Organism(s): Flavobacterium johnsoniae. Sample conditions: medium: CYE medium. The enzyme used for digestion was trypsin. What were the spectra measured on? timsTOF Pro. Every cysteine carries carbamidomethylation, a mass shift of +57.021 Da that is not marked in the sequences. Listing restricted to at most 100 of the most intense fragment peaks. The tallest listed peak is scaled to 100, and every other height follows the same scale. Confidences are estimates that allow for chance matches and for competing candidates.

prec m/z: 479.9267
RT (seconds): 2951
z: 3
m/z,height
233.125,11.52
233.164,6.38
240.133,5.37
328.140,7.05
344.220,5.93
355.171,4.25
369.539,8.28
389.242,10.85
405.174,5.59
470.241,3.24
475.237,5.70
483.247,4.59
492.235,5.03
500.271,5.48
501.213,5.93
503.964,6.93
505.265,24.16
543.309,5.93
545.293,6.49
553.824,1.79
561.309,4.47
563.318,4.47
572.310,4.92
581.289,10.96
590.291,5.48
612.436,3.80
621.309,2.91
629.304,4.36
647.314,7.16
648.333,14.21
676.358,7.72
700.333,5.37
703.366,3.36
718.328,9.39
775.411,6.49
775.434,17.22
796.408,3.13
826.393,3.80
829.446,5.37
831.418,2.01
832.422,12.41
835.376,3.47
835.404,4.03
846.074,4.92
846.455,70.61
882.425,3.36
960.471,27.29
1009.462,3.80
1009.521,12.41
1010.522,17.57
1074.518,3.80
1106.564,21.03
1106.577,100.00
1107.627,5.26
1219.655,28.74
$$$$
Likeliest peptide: AFIPYAKEELEK
ID confidence: confident
Modifications: none | Molecular formula: C68H104N14O20 | Calculated mass: 1436.7551 Da | Precursor error: +2.2 ppm | Backbone bonds with an ion: 7 of 11 | Protein match: Putative cysteine ligase BshC (bshC, A5F9Z4) | Position in protein: 238-249 | Taxon: Flavobacterium johnsoniae
Assigned peaks: 389.242 y3; 500.271 y4-H2O; 505.265 y8²⁺; 629.304 y5-H2O; 647.314 y5; 775.411 y6; 829.446 y7-NH3; 846.455 y7; 1009.521 y8; 1106.577 y9; 1219.655 y10